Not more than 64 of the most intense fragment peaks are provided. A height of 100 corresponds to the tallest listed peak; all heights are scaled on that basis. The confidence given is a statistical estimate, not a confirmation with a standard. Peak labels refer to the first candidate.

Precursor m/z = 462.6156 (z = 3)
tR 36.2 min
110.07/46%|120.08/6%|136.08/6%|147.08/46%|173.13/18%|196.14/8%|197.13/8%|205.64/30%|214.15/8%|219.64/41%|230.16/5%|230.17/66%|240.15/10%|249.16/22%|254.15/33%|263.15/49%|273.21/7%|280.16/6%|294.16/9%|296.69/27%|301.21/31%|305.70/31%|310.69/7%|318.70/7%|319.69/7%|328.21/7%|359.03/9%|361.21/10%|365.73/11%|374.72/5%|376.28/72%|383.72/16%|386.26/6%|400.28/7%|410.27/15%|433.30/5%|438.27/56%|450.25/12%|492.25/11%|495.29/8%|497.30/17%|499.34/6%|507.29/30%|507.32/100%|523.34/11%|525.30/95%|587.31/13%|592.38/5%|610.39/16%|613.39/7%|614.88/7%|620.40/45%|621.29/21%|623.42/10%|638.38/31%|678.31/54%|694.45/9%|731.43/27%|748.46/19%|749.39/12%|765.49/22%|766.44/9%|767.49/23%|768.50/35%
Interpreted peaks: {"376.28": "y1+ +K[TMT6plex]", "507.32": "y2+ +M", "620.40": "y3+ +I", "748.46": "y4+ +Q", "301.21": "b1+ +[TMT6plex]-A", "438.27": "b2+ +H", "219.64": "b2++", "525.30": "b3+ +S", "263.15": "b3++", "638.38": "b4+ +I", "319.69": "b4++", "766.44": "b5+ +Q", "383.72": "b5++", "731.43": "y4-NH3+", "507.29": "b3-H2O+", "254.15": "b3-H2O++", "310.69": "b4-H2O++", "374.72": "b5-H2O++", "273.21": "a1+", "410.27": "a2+", "497.30": "a3+", "610.39": "a4+", "110.07": "H immonium", "230.17": "whole tag"}
Candidates:
- [TMT6plex]-AHSIQIMK[TMT6plex], confident, 99%
PTMs: a TMT 6/10/11-plex tag on the N-terminus and a TMT 6/10/11-plex tag on K8; Theoretical neutral mass: 1384.8266 Da; Bonds covered: 7 of 7; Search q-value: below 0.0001; Protein's organism: Mus musculus; Residues the ladder does not order: none

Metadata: Sample organism: Mus musculus. Experimental condition: strain: C57BL/6N; sex: male and female mixed in TMT set. The protease used was trypsin. Acquired on Orbitrap Exploris 240 with HCD.